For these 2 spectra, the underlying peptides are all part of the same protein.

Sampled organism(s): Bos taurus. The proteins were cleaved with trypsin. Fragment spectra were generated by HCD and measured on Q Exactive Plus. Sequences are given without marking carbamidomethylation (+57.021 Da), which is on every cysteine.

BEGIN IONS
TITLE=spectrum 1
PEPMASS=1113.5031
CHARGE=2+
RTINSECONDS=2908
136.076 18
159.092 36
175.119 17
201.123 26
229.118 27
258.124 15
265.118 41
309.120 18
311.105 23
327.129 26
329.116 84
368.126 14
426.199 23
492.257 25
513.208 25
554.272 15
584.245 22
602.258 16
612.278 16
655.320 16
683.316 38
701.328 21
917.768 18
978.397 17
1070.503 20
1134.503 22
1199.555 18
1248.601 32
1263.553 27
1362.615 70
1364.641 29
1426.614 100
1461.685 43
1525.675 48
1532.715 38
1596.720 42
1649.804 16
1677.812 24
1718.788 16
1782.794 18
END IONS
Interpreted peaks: 329.116 y2; 978.397 y8; 1134.503 y9; 1263.553 y10; 1426.614 y11; 1525.675 y12; 1596.720 y13; 1782.794 y14; 229.118 b2; 701.328 b7; 1248.601 b11; 1677.812 b15; 265.118 y2-CH4SO; 311.105 y2-H2O; 1070.503 y9-CH4SO; 1199.555 y10-CH4SO; 1362.615 y11-CH4SO; 1461.685 y12-CH4SO; 1532.715 y13-CH4SO; 1718.788 y14-CH4SO; 426.199 b5-H2O; 612.278 b6-H2O; 683.316 b7-H2O; 201.123 a2; 1649.804 a15; 258.124 internal-WA; 368.126 internal-GYM[Oxidation]; 136.076 immonium Y; 159.092 immonium W
Call: VEGGTWAVYERPNFAGYM[Oxidation]Y [almost certain, 99%]

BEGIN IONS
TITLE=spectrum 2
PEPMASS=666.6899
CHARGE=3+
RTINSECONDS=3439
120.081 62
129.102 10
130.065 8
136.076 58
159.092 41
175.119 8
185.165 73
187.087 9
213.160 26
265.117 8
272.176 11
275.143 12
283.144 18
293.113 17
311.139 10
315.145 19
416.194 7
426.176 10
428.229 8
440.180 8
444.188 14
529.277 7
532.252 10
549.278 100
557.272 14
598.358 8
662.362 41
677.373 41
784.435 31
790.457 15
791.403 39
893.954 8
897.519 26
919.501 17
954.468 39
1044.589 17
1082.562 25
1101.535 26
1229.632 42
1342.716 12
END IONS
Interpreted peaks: 175.119 y1; 549.278 y4; 275.143 y4^2; 662.362 y5; 791.403 y6; 954.468 y7; 1101.535 y8; 598.358 b6; 784.435 b7; 897.519 b8; 1044.589 b9; 532.252 y4-NH3; 185.165 internal-VL-CO; 213.160 internal-VL; 265.117 internal-YE-CO; 283.144 internal-FY-CO; 293.113 internal-YE; 311.139 internal-FY; 315.145 internal-GAW; 428.229 internal-GAWI; 440.180 internal-FYE; 444.188 internal-EGAW; 120.081 immonium F; 136.076 immonium Y; 159.092 immonium W
Call: KVLEGAWIFYELPNYR [almost certain, 99%]

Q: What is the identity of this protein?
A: Gamma-crystallin S (CRYGS, P06504).

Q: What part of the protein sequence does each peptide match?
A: VEGGTWAVYERPNFAGYMY (42-60), KVLEGAWIFYELPNYR (131-146).

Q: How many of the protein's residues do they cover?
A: Out of 178 residues, 35; that is 20%.